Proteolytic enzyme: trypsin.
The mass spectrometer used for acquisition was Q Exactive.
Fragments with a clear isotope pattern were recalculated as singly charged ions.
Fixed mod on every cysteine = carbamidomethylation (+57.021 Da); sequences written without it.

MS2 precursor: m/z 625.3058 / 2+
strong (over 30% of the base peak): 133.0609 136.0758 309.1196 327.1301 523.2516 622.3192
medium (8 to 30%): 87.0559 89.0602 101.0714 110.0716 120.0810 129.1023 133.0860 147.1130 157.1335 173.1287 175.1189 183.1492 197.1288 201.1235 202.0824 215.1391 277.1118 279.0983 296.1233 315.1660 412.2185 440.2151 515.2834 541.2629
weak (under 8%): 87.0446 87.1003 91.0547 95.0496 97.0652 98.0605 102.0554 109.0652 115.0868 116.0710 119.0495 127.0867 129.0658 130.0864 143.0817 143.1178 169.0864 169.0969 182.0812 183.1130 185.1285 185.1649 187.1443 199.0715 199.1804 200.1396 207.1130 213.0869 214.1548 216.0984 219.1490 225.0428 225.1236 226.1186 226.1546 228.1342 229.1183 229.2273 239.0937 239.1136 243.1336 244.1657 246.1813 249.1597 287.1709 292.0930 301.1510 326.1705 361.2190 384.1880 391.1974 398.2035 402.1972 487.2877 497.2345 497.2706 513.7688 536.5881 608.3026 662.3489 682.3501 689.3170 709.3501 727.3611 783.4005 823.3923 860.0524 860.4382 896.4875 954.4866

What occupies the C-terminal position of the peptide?
Asparagine (N)

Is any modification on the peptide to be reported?
Yes, the peptide is modified: cyclisation to pyroglutamate on the N-terminus.

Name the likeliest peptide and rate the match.
- (-17.03)-QSQITVSNIYN: very strong

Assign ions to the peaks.
136.0758 [imm Y], 523.2516 [y4], 133.0609 [y1], 327.1301 [b3], 309.1196 [b3-H2O], 622.3192 [b6-H2O], 296.1233 [y2], 541.2629 [b5], 87.0559 [imm N], 315.1660 [internal-SNI], 101.0714 [imm Q], 202.0824 [internal-SN], 201.1235 [internal-TV], 412.2185 [a4], 215.1391 [internal-IT], 440.2151 [b4], 197.1288 [internal-IT-H2O], 279.0983 [y2-NH3], 173.1287 [internal-TV-CO], 200.1396 [internal-NI-CO], 301.1510 [internal-VSN], 228.1342 [internal-NI], 954.4866 [b9], 187.1443 [internal-IT-CO], 199.0715 [b2], 183.1130 [internal-TV-H2O], 402.1972 [internal-TVSN], 727.3611 [b7], 709.3501 [y6], 823.3923 [b8-H2O], 216.0984 [internal-SQ], 391.1974 [y3-H2O]